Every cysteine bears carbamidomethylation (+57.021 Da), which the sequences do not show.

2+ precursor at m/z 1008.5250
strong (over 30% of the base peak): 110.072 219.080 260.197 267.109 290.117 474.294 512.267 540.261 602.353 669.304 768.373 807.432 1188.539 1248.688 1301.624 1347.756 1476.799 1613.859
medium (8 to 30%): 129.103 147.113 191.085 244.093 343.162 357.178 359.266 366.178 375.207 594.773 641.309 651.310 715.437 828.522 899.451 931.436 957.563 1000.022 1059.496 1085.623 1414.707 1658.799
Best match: SMAIHEVYQELIQDVLK
Posterior probability: 99%
Modifications: none; Calculated mass: 2015.0398 Da; Intensity explained: 97%; Measured neutral mass: 2015.035 Da
Fragment ions: 110.072 (imm. H) | 129.103 (y1-H2O) | 147.113 (y1) | 191.085 (a2) | 219.080 (b2) | 244.093 (int QD) | 260.197 (y2) | 267.109 (int HE) | 290.117 (b3) | 343.162 (int QDV) | 357.178 (int IQD) | 359.266 (y3) | 366.178 (int HEV) | 474.294 (y4) | 512.267 (a5) | 540.261 (b5) | 594.773 (b10++) | 602.353 (y5) | 641.309 (a6) | 651.310 (b11++) | 669.304 (b6) | 715.437 (y6) | 768.373 (b7) | 807.432 (y13++) | 828.522 (y7) | 931.436 (b8) | 957.563 (y8) | 1000.022 (parent-NH3++) | 1059.496 (b9) | 1085.623 (y9) | 1188.539 (b10) | 1248.688 (y10) | 1301.624 (b11) | 1347.756 (y11) | 1414.707 (b12) | 1476.799 (y12) | 1613.859 (y13)

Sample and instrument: organism=Homo sapiens. Spectra were acquired by HCD fragmentation.